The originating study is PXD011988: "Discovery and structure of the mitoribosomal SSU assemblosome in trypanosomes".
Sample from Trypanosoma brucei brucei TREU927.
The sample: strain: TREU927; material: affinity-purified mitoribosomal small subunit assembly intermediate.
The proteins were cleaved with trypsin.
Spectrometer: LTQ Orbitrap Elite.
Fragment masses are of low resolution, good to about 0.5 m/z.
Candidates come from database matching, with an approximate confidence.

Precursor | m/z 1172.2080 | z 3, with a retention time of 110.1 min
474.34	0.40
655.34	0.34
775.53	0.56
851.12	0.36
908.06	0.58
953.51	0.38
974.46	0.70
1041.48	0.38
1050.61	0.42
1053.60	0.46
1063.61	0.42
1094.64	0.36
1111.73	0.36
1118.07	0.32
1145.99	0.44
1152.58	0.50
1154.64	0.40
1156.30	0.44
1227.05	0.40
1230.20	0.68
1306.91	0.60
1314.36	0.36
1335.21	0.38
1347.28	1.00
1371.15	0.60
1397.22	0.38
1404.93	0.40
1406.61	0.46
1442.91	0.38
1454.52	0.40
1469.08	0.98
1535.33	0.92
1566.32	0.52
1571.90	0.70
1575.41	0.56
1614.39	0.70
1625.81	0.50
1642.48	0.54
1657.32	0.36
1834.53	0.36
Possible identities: unknown
Neutral mass: 3513.602 Da